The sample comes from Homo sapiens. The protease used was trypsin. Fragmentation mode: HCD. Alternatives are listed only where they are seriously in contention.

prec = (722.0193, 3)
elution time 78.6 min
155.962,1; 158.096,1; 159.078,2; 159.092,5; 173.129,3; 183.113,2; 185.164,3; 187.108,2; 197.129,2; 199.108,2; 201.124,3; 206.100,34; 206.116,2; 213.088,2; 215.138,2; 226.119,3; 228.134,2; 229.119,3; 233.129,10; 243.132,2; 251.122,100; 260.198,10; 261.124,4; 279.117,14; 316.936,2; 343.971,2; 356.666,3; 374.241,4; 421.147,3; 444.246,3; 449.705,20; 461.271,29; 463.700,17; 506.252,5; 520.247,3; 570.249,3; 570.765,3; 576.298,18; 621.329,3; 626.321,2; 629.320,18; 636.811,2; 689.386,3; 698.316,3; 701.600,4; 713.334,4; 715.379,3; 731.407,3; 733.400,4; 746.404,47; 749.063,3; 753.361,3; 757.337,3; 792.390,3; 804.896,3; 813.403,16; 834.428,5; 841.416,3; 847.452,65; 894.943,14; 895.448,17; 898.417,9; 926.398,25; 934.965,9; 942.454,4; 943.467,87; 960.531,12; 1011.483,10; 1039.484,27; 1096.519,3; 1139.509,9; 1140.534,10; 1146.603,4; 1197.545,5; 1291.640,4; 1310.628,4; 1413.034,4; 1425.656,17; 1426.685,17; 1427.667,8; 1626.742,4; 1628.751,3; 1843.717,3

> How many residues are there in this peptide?
17 amino acid residues.

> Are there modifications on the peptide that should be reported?
Yes, the peptide carries carbamidomethylation on C5.

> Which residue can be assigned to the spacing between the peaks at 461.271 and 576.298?
The spacing comes out at 115.027. That corresponds to aspartate (D), residue mass 115.027.

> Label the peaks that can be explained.
260.20: y2 +LK
374.24: y3 +N
461.27: y4 +S
576.30: y5 +D
689.39: y6 +L
746.40: y7 +G
847.45: y8 +T
960.53: y9 +I
1146.60: y10 +W
733.40: y12++ +RY
813.40: y13++ +C(+57.02)
894.94: y14++ +Y
943.47: y15++ +P
279.12: b2 +MF
444.25: y4-NH3
804.90: y13-NH3++
934.97: y15-NH3++
251.12: a2
197.13: int IT-H2O
201.12: int LD-CO
215.14: int IT
228.13: int NL
229.12: int LD
233.13: int PY-CO
261.12: int PY
506.25: int RYW
926.40: int PYC(+57.02)RYW
159.09: Imm-W
895.45: y14++ isotope

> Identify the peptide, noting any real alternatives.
{"MFPYC(+57.02)RYWITGLDSNLK": "99%"}

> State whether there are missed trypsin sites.
It contains 1, located after R6.

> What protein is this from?
MAX gene-associated protein (MGA, Q8IWI9), residues 104 to 120.

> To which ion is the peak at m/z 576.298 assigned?
m/z 576.298 = y5; the last 5 residues (DSNLK), charge 1+.